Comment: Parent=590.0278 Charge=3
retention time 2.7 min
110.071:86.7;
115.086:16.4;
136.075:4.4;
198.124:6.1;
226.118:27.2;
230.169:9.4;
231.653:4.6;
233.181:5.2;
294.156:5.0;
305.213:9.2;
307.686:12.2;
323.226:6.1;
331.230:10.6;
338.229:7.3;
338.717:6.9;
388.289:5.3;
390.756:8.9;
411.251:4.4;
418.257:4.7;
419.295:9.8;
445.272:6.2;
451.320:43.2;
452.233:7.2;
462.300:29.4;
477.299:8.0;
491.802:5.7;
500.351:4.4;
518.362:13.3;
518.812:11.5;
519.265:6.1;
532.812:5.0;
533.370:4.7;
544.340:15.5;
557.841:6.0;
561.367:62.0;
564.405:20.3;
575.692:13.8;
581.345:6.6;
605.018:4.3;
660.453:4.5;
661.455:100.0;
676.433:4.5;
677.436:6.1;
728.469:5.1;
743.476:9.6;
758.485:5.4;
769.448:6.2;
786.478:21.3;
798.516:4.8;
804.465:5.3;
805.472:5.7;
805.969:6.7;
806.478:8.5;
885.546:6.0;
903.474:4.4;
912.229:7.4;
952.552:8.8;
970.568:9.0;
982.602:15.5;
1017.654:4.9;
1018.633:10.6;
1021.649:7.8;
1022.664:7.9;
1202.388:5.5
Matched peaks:
ion	m/z
y1	451.320
y2	564.405
y3	661.455
y3++	331.230
y4	798.516
y5	885.546
y6	982.602
y6++	491.802
b1	462.300
b1++	231.653
b2	561.367
b4	786.478
b6	970.568
b2-NH3	544.340
b4-NH3	769.448
b6-H2O	952.552
a2	533.370
a4	758.485
internal-PQ-CO	198.124
internal-PQ	226.118
immonium H	110.071
whole tag	305.213
Best hit: [TMTpro]-R[Deamidated]VPQPSHPLK[TMTpro] (highly likely, 90%)
Chemical formula: C68[13C]14H136N18[15N]4O20; Calculated mass: 1767.0652 Da; Precursor error: -2.1 ppm; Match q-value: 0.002; Protein: Disheveled-associated activator of morphogenesis 2 (DAAM2, Q86T65); Location: 597-606; Organism: Homo sapiens; Neutral mass: 1767.062 Da

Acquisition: Source species: Homo sapiens. Sample conditions: run type: fraction series; material: spinal cord tissue; extract: high-pH reversed-phase peptide fraction; fraction: 05. The digesting enzyme was trypsin. Acquisition: HCD on Orbitrap Astral.